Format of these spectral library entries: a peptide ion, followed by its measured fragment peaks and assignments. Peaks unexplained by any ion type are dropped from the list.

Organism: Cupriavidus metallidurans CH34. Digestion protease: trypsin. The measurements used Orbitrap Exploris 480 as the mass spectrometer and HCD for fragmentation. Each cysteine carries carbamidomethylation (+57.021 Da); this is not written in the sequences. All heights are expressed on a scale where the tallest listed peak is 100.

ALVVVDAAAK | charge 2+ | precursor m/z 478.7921
129.102, 79 y1-H2O
130.086, 25 y1-NH3
147.113, 50 y1
157.133, 100 a2
185.129, 66 b2
218.151, 16 y2
357.177, 15 int(VDAA)
574.321, 23 y6
673.386, 32 y7
772.458, 16 y8
Match confidence: 0.99

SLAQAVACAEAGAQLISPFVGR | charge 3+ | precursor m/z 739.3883
173.129, 33 a2
175.119, 30 y1
185.128, 21 int(LA)
200.103, 38 int(AQ)
201.088, 17 int(AE)
201.123, 50 b2
254.150, 15 b3-H2O
271.139, 13 int(AQA)
272.125, 16 int(AEA)
272.160, 12 b3
453.245, 13 b5-H2O
471.253, 19 b5
478.277, 14 y4
575.329, 51 y5
662.361, 94 y6
775.443, 100 y7
888.532, 58 y8
964.481, 15 y19-NH3 2+
1016.585, 27 y9
1144.657, 17 y11
Match confidence: 0.99

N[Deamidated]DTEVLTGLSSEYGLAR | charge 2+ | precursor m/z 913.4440
175.119, 59 y1
231.060, 19 b2
231.097, 22 int(TE)
314.098, 27 b3-H2O
330.168, 15 int(TEV)
332.109, 19 b3
416.260, 13 y4
443.141, 45 b4-H2O
461.151, 35 b4
532.224, 13 a5
542.211, 19 b5-H2O
560.222, 23 b5
579.324, 19 y5
673.303, 12 b6
795.405, 21 y7
882.426, 59 y8
995.507, 19 y9
1052.536, 91 y10
1153.583, 100 y11
1266.673, 89 y12
1365.745, 24 y13
Match confidence: 0.98

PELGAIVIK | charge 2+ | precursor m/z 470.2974
129.102, 32 y1-H2O
130.086, 32 y1-NH3
147.113, 57 y1
171.113, 4 int(LG)
185.164, 6 int(IV-CO)
199.107, 100 a2
213.160, 7 int(IV)
227.102, 89 b2
242.150, 38 int(LGA)
242.185, 5 y2-H2O
260.196, 33 y2
340.186, 17 b3
341.219, 35 int(GAIV)
355.234, 21 int(LGAI)
359.265, 22 y3
371.192, 14 int(ELGA)
397.208, 5 b4
440.251, 10 a5
468.245, 33 b5
472.349, 6 y4
543.386, 4 y5
553.334, 15 a6
581.329, 32 b6
600.407, 26 y6
652.399, 5 a7
680.400, 7 b7
713.491, 39 y7
824.523, 5 y8-H2O
842.534, 29 y8
Match confidence: 0.99